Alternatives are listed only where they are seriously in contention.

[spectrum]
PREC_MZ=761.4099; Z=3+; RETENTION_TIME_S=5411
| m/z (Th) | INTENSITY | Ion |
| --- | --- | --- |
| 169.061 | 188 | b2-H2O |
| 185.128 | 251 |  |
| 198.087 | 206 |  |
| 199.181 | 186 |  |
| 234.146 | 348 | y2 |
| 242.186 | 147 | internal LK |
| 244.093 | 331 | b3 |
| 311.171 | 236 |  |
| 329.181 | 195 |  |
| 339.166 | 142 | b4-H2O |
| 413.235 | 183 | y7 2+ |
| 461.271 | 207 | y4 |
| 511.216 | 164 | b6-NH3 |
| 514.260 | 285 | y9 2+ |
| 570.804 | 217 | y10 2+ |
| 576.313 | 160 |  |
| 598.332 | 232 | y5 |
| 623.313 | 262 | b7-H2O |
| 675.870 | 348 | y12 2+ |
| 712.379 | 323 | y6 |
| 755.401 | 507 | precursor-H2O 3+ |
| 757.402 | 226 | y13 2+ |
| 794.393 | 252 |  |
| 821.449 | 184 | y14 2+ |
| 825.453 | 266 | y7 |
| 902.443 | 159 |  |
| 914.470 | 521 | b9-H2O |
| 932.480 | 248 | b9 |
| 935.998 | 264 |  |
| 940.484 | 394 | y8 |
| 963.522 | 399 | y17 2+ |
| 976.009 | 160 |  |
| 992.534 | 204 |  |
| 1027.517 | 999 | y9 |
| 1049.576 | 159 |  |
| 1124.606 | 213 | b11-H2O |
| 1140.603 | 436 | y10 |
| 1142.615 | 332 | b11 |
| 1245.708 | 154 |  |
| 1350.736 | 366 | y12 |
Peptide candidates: {"EGGLGNLKYPLLSDINHQVSK": 0.99}
Modifications: none; Molecular formula: C101H164N28O32; Explained intensity: 77%; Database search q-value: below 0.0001; Neutral mass: 2281.208 Da

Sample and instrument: Sample from Nematostella vectensis. enzyme=trypsin. Fragmentation was carried out by HCD, with Q Exactive as the instrument.